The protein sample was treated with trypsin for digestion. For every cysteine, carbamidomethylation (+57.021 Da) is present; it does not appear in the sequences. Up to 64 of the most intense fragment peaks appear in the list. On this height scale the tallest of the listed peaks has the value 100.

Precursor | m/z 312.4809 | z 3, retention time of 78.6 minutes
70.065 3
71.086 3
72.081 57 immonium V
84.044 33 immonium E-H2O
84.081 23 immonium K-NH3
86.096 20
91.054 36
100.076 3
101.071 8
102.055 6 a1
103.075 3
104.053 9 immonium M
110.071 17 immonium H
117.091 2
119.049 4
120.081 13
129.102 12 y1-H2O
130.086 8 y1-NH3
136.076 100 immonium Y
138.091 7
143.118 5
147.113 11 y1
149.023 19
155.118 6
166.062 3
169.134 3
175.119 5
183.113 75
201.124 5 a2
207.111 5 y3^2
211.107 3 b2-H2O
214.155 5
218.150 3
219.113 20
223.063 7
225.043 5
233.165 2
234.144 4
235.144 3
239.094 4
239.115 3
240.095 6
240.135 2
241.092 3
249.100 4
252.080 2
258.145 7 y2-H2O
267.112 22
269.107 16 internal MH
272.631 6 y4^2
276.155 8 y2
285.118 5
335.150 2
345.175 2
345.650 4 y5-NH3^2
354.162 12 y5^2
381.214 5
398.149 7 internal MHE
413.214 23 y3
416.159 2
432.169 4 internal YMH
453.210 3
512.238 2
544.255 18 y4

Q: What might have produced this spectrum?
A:
  EVYMHEK: 0.99

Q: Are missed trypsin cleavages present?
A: No, none.

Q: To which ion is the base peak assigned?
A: m/z 136.076 represents immonium Y, namely the immonium ion of tyrosine.